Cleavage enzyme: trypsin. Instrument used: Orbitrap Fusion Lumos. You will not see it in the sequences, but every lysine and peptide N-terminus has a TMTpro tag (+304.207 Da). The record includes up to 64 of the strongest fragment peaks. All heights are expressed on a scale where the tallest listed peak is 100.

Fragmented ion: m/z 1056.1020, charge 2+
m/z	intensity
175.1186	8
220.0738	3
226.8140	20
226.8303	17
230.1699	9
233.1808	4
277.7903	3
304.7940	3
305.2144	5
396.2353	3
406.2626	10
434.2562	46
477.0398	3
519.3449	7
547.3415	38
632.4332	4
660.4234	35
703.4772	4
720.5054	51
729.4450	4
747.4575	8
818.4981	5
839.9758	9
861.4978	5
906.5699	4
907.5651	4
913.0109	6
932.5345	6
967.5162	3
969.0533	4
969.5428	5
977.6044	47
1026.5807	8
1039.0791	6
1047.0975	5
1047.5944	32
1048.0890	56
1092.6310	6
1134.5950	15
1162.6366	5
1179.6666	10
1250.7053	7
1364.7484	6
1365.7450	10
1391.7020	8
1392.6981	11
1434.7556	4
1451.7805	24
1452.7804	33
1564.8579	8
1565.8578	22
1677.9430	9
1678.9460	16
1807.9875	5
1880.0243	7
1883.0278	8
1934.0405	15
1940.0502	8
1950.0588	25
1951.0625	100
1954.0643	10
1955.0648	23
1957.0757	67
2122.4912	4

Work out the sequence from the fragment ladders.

Precursor m/z 1056.1020 at 2+ works out to 2110.189 Da neutral mass.

From a start of water plus a proton (19.018), the y ions read from the C-terminal end:
y1 175.1186: +156.1008 = R
y3 720.5054: +545.3868 = a mass that would fit K(+304.21) + L/I
y 906.5699: +186.0645 = a mass that would fit W, or A + D, or E + G
y 977.6044: +71.0345 = A
y 1092.6310: +115.0266 = D
y 1179.6666: +87.0356 = S
y 1250.7053: +71.0387 = A
y 1364.7484: +114.0431 = N
y 1451.7805: +87.0321 = S
y 1564.8579: +113.0774 = L/I
y 1677.9430: +113.0851 = L/I
From the last y ion up to MH+: 433.25 = E with the terminal +304.21

b-ion ladder, read starting at the N-terminus, from a single proton (1.007):
b1 434.2562: +433.2489 = E with the terminal +304.21
b2 547.3415: +113.0853 = L/I
b3 660.4234: +113.0819 = L/I
b4 747.4575: +87.0341 = S
b5 861.4978: +114.0403 = N
b6 932.5345: +71.0367 = A
b8 1134.5950: +202.0605 = a mass that would fit A + M, or C + V, or D + S
b 1391.7020: +257.1070 = a mass that would fit A + W, or E + Q
Taking water and the last b ion from MH+ leaves 701.48 = an unresolved gap

Combined: ELLSNASDA<gap 186.0645><gap 545.3868>R. These steps give only the mass of each gap. L is written for L/I.

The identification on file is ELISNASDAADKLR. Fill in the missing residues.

186.0645 = AD (calculated 186.064)
545.3868 = K(tmtpro)L (calculated 545.386)
Calculated mass 2110.188 Da; observed 2110.189 Da.

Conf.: 0.99
Peak annotations:
- 175.1186: y1+
- 305.2144: tag ion
- 406.2626: a1+
- 434.2562: b1+
- 519.3449: a2+
- 547.3415: b2+
- 632.4332: a3+
- 660.4234: b3+
- 703.4772: y3-NH3+
- 720.5054: y3+
- 729.4450: b4-H2O+
- 747.4575: b4+
- 818.4981: y4-NH3+
- 861.4978: b5+
- 906.5699: y5+
- 932.5345: b6+
- 969.0533: b13++
- 977.6044: y6+
- 1047.0975: p-H2O++
- 1047.5944: p-NH3++
- 1048.0890: p-NH3++ iso1
- 1092.6310: y7+
- 1134.5950: b8+
- 1162.6366: y8-NH3+
- 1179.6666: y8+
- 1250.7053: y9+
- 1364.7484: y10+
- 1391.7020: b11+
- 1392.6981: b11+ iso1
- 1434.7556: y11-NH3+
- 1451.7805: y11+
- 1452.7804: y11+ iso1
- 1564.8579: y12+
- 1677.9430: y13+
- 1678.9460: y13+ iso1